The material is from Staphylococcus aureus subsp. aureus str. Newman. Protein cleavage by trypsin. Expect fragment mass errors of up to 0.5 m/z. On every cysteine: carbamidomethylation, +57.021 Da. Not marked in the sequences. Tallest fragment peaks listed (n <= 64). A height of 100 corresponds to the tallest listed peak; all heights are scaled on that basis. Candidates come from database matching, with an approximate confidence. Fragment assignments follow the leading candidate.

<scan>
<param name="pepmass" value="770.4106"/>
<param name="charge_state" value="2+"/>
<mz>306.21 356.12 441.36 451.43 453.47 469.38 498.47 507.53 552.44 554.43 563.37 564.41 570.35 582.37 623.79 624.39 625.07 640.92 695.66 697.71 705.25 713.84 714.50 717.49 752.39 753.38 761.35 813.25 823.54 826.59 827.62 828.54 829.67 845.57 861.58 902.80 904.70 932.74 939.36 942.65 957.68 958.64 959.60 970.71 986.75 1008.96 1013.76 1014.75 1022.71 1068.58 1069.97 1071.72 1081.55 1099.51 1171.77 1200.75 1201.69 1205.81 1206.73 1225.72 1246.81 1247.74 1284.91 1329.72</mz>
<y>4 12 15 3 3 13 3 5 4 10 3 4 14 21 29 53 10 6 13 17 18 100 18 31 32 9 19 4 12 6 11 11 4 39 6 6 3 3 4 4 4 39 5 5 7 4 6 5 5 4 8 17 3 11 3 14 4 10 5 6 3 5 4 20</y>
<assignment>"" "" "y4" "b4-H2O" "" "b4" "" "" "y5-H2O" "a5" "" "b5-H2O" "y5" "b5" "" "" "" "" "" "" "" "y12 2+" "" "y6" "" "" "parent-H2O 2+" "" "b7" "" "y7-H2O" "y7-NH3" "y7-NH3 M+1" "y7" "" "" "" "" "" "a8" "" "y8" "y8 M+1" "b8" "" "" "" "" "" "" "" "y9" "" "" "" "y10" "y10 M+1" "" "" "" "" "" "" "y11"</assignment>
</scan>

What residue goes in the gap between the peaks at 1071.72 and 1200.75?
Subtraction gives 129.03, which matches the residue mass of glutamate (E) (129.04).

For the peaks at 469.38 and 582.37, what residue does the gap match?
The spacing of 112.99 matches leucine or isoleucine (L/I), whose residue mass is 113.08.

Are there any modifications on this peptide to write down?
Yes. To be listed: a heavy SILAC label on K13.

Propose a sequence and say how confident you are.
1. IPEELLQFEGQTK[+8.0142], firm, 99%

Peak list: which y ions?
y4, y5, y6, y7, y8, y9, y10, y11 and y12.